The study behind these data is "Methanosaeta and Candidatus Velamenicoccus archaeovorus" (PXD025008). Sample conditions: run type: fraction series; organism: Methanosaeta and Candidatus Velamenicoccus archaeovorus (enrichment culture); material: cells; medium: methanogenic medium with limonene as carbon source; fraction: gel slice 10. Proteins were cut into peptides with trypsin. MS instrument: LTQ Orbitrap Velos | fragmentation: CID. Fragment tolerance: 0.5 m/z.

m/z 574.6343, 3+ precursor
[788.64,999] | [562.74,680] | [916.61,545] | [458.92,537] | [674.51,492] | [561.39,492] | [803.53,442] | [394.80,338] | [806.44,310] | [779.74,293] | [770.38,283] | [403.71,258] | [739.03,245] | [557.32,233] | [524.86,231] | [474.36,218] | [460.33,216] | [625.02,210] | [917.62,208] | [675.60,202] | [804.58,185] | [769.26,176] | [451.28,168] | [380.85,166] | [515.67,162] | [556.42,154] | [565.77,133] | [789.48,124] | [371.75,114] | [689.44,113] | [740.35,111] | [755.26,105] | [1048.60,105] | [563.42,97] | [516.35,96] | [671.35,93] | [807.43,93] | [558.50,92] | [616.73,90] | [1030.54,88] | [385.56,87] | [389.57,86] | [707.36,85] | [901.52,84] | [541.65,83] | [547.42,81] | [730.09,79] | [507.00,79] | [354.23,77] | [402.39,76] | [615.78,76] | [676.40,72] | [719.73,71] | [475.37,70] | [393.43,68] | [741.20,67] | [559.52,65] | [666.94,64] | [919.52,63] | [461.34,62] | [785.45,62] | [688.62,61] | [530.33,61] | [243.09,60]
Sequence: EIESM[Oxidation]TVLELSDLVK [very high, 99%]
Modified residues: oxidation on M5
Theoretical neutral mass: 1720.8805 Da
Mass error: +0.3 ppm
Bonds covered: 9 of 14
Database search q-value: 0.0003
Neutral mass: 1720.881 Da
Identified fragments: 474.36 -> y4, 561.39 -> y5 +S, 674.51 -> y6 +L, 803.53 -> y7 +E, 402.39 -> y7 2+, 916.61 -> y8 +L, 458.92 -> y8 2+, 740.35 -> y13 2+, 243.09 -> b2 +EI, 707.36 -> b6, 806.44 -> b7 +V, 403.71 -> b7 2+, 919.52 -> b8 +L, 460.33 -> b8 2+, 1048.60 -> b9 +E, 524.86 -> b9 2+, 625.02 -> b11 2+ +LS, 739.03 -> b13 2+ +DL, 788.64 -> b14 2+ +V, 785.45 -> y7-H2O, 393.43 -> y7-H2O 2+, 666.94 -> y12-H2O 2+, 689.44 -> b6-H2O, 394.80 -> b7-H2O 2+, 901.52 -> b8-H2O, 451.28 -> b8-H2O 2+, 1030.54 -> b9-H2O, 615.78 -> b11-H2O 2+, 730.09 -> b13-H2O 2+, 475.37 -> y4 iso1, 675.60 -> y6 iso1, 804.58 -> y7 iso1, 807.43 -> b7 iso1, 917.62 -> y8 iso1